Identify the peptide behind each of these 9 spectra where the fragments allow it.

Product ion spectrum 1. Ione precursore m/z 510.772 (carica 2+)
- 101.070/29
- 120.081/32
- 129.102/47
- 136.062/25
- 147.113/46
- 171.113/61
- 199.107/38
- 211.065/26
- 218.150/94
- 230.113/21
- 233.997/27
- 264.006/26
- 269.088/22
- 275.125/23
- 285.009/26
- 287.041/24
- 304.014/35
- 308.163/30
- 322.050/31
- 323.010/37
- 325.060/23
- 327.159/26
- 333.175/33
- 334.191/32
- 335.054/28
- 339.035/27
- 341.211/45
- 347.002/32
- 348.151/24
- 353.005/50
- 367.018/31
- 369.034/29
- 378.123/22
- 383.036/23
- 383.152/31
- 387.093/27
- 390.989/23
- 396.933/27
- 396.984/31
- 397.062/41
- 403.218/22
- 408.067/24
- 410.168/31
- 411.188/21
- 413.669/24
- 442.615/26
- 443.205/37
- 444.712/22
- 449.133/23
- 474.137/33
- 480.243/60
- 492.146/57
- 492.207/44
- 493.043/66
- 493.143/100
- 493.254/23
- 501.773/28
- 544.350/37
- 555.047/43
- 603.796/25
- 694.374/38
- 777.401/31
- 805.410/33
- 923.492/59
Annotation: 147.113 y1 +K, 218.150 y2 +A, 333.175 y3 +D, 480.243 y4 +F, 694.374 y6 +TI, 923.492 y8 +TQ, 199.107 b2 +PT, 129.102 y1-H2O, 805.410 y7-NH3, 411.188 b4-NH3, 171.113 a2, 501.773 prec-H2O 2+, 101.070 Imm-Q, 120.081 Imm-F
Suggested sequence: PTQTIFDAK
Assignment confidence: firm

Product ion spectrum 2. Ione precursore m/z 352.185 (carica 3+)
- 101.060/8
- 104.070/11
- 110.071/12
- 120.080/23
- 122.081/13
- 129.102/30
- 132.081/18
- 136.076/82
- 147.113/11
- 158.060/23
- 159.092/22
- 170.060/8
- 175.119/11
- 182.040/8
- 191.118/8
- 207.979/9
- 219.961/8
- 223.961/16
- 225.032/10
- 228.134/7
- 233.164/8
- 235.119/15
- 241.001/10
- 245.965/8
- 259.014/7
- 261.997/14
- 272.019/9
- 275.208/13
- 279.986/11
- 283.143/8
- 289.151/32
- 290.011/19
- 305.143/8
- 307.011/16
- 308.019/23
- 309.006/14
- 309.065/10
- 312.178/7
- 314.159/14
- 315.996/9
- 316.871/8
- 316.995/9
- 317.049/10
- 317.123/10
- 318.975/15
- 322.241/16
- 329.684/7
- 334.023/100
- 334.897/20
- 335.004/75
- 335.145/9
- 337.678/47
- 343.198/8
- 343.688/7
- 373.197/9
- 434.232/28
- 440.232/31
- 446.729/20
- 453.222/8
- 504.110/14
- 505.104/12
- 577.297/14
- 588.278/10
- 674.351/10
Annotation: 147.113 y1 +K, 275.208 y2 +K, 434.232 y7 2+, 129.102 y1-H2O, 136.076 Imm-Y, 159.092 Imm-W
Suggested sequence: WADKDYKK at M+1
Assignment confidence: tentative

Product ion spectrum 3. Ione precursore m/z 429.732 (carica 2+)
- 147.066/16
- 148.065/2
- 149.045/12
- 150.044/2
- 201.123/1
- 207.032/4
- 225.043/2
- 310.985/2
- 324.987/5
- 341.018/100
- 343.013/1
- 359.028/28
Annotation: 201.123 a2
Suggested sequence: DLSPLGEK
Assignment confidence: speculative

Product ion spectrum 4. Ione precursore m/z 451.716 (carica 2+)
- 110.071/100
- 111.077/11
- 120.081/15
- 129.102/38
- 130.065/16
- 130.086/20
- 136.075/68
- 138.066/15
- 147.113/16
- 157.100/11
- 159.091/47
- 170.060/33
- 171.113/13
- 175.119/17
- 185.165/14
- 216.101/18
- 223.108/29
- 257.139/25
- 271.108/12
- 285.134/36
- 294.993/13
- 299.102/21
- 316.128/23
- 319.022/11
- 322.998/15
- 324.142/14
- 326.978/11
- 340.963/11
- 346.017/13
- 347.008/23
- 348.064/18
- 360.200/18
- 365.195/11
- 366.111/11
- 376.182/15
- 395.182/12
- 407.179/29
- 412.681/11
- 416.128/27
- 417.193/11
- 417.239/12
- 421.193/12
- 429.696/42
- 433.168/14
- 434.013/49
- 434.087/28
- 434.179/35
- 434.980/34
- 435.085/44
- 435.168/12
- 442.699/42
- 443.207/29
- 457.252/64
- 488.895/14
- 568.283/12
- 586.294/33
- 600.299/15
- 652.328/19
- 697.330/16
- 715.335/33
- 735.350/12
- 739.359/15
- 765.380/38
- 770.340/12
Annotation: 147.113 y1 +K, 652.328 y5, 739.359 y6 +S, 129.102 y1-H2O, 130.086 y1-NH3, 223.108 a2, 443.207 prec-NH3 2+, 136.075 Imm-Y
Suggested sequence: YSVDYQK
Assignment confidence: tentative

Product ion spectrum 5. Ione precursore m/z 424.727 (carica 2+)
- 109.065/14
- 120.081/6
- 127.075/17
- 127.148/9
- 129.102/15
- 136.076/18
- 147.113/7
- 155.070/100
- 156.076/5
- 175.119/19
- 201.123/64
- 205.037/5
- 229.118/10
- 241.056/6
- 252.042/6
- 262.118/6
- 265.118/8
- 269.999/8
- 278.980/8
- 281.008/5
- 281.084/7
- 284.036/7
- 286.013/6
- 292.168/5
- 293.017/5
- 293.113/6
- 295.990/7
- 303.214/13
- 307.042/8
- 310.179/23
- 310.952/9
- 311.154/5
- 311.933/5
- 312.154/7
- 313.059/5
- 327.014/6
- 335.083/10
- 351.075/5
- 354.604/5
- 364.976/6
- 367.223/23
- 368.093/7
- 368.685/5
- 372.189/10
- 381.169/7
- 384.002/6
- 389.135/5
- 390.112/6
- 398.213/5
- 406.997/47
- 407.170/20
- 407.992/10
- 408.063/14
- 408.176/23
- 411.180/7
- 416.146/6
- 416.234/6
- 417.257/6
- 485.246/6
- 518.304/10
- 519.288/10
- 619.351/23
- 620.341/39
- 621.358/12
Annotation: 175.119 y1 +R, 303.214 y2 +K, 519.288 y4 +TN[+0.9840], 620.341 y5 +T, 229.118 b2 +DL, 312.154 b3-H2O, 201.123 a2
Suggested sequence: DLTTN[+0.9840]KR
Assignment confidence: tentative

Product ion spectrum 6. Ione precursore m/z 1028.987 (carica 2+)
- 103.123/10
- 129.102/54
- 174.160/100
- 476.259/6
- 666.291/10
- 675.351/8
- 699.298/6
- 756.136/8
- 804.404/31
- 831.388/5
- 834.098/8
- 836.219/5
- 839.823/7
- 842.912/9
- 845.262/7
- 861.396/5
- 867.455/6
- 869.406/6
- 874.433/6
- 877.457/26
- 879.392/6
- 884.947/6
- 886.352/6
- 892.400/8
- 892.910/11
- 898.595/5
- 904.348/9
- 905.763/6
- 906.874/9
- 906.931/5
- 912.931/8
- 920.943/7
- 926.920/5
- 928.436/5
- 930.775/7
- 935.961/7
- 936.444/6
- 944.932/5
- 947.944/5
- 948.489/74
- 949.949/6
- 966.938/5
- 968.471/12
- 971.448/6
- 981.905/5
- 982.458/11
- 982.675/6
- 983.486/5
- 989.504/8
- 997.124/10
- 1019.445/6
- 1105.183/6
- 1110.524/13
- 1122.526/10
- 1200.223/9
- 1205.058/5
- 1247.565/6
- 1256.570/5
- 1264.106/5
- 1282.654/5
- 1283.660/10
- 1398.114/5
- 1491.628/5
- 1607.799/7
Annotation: 476.259 y4, 1282.654 y11, 1607.799 y14 +PPM, 804.404 y14 2+, 1283.660 y11 M+1
Suggested sequence: DTMTPPMPDQPQQLPFGR at M+1
Assignment confidence: tentative

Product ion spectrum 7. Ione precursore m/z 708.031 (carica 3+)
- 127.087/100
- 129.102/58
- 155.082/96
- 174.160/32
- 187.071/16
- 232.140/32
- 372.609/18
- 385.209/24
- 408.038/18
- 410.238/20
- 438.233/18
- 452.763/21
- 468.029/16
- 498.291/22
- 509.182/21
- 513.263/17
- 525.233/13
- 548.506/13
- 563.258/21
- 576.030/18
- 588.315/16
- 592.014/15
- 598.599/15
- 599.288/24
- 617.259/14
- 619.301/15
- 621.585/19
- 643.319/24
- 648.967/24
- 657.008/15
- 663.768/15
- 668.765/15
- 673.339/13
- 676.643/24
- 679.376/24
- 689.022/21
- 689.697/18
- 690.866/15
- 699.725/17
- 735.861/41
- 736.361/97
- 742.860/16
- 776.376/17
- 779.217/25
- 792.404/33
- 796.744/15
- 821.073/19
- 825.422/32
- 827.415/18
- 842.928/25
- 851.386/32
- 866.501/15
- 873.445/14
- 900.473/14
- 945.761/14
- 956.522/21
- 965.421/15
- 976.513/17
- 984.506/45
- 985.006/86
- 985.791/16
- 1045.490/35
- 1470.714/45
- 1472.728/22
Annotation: 232.140 y2 +GR, 588.315 y6, 873.445 y9 +EGV, 1045.490 y11 +GD, 1470.714 y15, 735.861 y15 2+, 792.404 y16 2+ +L, 842.928 y17 2+ +T, 984.506 y20 2+ +P[+15.9949]GI, 689.022 y21 3+ +P, 155.082 b2 +GP, 438.233 b5 +P[+15.9949]GI, 127.087 a2, 410.238 a5, 385.209 int. P[+15.9949]GIT, 498.291 int. P[+15.9949]GITL, 985.006 y20 2+ M+1
Suggested sequence: GPP[+15.9949]GITLPAEKGDEGVAGLDGR
Assignment confidence: tentative

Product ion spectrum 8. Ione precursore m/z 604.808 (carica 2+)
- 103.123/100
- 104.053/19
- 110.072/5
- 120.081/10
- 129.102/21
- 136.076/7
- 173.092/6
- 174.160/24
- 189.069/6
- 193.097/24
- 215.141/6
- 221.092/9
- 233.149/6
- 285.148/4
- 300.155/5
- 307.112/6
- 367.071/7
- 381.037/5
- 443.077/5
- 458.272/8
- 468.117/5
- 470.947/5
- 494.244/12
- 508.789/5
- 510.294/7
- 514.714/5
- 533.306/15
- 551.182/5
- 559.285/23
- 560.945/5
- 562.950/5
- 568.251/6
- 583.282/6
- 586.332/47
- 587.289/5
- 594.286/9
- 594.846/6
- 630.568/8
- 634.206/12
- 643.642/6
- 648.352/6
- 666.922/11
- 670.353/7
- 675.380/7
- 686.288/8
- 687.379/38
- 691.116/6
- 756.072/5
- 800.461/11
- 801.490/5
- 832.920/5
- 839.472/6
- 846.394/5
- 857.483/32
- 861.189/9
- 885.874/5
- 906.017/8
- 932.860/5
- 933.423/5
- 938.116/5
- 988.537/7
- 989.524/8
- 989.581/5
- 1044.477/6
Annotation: 458.272 y4, 586.332 y6 +GA, 687.379 y7 +T, 800.461 y8 +L, 857.483 y9 +G, 221.092 b2 +GY, 670.353 y7-NH3, 839.472 y9-H2O, 193.097 a2, 104.053 Imm-M, 136.076 Imm-Y
Suggested sequence: GYMGLTGAP[+15.9949]GLR
Assignment confidence: fair

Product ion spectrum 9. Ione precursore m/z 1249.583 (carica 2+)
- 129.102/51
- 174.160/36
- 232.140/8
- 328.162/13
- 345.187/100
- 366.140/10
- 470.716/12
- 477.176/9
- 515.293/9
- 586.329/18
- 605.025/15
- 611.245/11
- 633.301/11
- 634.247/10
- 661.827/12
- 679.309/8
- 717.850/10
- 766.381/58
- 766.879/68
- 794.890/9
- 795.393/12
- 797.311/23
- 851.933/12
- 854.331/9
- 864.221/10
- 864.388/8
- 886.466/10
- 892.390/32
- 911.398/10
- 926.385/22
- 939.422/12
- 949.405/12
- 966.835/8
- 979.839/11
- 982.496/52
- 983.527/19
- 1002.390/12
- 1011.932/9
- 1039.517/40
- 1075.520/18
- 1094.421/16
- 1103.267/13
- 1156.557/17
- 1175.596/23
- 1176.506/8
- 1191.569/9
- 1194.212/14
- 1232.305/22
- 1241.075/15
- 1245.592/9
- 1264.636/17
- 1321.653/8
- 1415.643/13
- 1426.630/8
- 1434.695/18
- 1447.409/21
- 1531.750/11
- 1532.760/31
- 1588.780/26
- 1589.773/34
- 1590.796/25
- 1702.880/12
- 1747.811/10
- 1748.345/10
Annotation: 232.140 y2 +GR, 345.187 y3 +P[+15.9949], 515.293 y5 +GL, 586.329 y6 +A, 982.496 y10, 1039.517 y11 +G, 1264.636 y13 +PQ, 1321.653 y14 +G, 1434.695 y15 +P[+15.9949], 717.850 y15 2+, 1531.750 y16 +P, 766.381 y16 2+, 1588.780 y17 +G, 794.890 y17 2+, 1156.557 y24 2+, 797.311 b8, 328.162 y3-NH3, 892.390 b9-H2O, 949.405 b10-H2O, 1241.075 prec-NH3 2+, 766.879 y16 2+ M+1, 795.393 y17 2+ M+1, 1589.773 y17 M+1
Suggested sequence: GEAGDYGFIGPP[+15.9949]GPQGPP[+15.9949]GEAGLP[+15.9949]GR
Assignment confidence: fair

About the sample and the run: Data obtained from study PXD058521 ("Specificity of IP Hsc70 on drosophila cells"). The specimen is from Drosophila melanogaster. Sample details: material: cells. Proteins were cut into peptides with trypsin. The instrument in this experiment was Q Exactive HF; ions were fragmented by HCD.